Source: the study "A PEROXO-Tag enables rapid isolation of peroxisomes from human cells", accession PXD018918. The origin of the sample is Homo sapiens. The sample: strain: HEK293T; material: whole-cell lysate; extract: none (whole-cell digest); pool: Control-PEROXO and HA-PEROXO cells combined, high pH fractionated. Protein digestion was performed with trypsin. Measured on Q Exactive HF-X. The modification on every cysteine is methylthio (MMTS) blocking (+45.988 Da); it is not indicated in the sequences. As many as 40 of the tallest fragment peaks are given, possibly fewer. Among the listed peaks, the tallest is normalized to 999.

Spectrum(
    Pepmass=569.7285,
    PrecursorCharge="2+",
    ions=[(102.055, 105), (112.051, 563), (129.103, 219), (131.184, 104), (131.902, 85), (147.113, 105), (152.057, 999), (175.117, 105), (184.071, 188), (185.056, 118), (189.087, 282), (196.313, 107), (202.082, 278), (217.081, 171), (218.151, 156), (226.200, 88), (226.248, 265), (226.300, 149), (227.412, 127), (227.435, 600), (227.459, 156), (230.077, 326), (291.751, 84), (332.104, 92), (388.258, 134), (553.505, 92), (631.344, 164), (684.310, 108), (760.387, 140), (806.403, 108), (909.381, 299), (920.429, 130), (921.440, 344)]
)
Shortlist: {"NDCEENGLAK": "99%"}
Chemical formula: C43H71N13O19S2
Monoisotopic mass: 1137.4431 Da
Intensity explained: 28%
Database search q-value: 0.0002
From protein: 17S U2 SnRNP complex component HTATSF1 (HTATSF1, O43719)
Species: Homo sapiens
Identified fragments:
230.077 → b2
909.381 → y8
202.082 → a2
129.103 → y1-H2O
631.344 → y6
218.151 → y2
760.387 → y7
388.258 → y4
147.113 → y1
102.055 → Imm-E